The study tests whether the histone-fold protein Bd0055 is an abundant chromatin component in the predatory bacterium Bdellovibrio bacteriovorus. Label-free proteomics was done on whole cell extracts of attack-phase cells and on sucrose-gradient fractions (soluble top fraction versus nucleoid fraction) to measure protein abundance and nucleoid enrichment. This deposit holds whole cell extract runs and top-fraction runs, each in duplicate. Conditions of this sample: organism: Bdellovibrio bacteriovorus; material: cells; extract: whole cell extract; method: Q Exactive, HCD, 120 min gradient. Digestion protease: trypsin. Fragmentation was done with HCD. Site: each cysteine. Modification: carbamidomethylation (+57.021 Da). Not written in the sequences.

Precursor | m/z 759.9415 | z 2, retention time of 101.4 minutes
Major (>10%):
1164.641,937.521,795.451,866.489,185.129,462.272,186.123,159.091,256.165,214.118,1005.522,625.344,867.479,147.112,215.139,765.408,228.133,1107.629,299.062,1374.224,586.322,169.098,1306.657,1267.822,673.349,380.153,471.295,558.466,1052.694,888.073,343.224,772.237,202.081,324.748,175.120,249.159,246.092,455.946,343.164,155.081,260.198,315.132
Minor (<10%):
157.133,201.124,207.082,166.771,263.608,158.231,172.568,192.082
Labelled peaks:
mz,ion
1164.64,y_12
937.52,y_9
795.45,y_7
866.49,y_8
185.13,b_2
256.17,b_3
214.12,int. VGG
625.34,y_5
228.13,int. AVG
1107.63,y_11
175.12,y_1
157.13,a_2
Likeliest peptide: LAAVGGLAAGIAHEIR, very strong, 99%
Calculated monoisotopic mass: 1517.8678 Da; Precursor mass error: +0.4 ppm; Intensity explained: 44%; Bond coverage: 9 of 15; Residues the ladder does not order: L1-A2, G6-L7, G10-I11, A12-I15